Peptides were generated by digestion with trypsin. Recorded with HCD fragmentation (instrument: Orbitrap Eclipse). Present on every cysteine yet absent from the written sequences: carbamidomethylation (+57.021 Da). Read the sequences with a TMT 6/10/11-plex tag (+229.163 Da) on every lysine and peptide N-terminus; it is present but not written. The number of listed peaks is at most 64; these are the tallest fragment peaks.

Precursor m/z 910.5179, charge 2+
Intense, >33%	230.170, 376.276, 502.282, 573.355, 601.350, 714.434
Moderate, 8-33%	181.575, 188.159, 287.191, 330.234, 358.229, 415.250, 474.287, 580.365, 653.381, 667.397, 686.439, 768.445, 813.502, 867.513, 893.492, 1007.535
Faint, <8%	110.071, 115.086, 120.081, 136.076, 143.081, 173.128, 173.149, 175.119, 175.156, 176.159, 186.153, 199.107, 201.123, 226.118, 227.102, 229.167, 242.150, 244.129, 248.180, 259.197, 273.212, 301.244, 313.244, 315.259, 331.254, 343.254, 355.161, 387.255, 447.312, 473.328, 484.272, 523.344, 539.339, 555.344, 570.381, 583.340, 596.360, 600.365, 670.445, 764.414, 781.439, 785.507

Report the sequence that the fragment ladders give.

The 2+ precursor ion, m/z 910.5179, has neutral mass 1819.021 Da.

y ladder from the C-terminus, baseline water + proton = 19.018:
y1 376.276: +357.258 = K(+229.16)
y2 539.339: +163.063 = Y
y3 596.360: +57.021 = G
y4 653.381: +57.021 = G
y5 781.439: +128.058 = Q
y7 1007.535: +226.096 = a gap (could be E + P, in either order)
Whole peptide (MH+) minus the last y ion: 812.49 = residues left unassigned

The b-ion series, read from the N-terminus, with a start of 1.007 (one proton):
b1 287.191: +286.184 = G with the terminal +229.16
b2 358.229: +71.038 = A
b3 415.250: +57.021 = G
b4 502.282: +87.032 = S
b5 601.350: +99.068 = V
b6 714.434: +113.084 = L/I
b7 813.502: +99.068 = V

Together the steps give GAGSVLV{226.096}QGGYK, with each open stretch written as its mass. Leu and Ile weigh the same, so both are written L.

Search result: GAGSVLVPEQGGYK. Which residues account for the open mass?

226.096 Da is PE, whose residues add up to 226.095.
Whole peptide: calculated 1819.025 Da, measured 1819.021.

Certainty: very high
What each peak is:
* 136.076 = imm(Y)
* 199.107 = int(PE-CO)
* 226.118 = int(GSV-H2O)
* 227.102 = int(PE)
* 230.170 = cleaved tag
* 244.129 = int(GSV)
* 259.197 = a1
* 287.191 = b1
* 330.234 = a2
* 355.161 = int(PEQ)
* 358.229 = b2
* 376.276 = y1
* 387.255 = a3
* 415.250 = b3
* 474.287 = a4
* 484.272 = b4-H2O
* 502.282 = b4
* 539.339 = y2
* 573.355 = a5
* 583.340 = b5-H2O
* 596.360 = y3
* 601.350 = b5
* 653.381 = y4
* 686.439 = a6
* 714.434 = b6
* 764.414 = y5-NH3
* 781.439 = y5
* 785.507 = a7
* 813.502 = b7
* 1007.535 = y7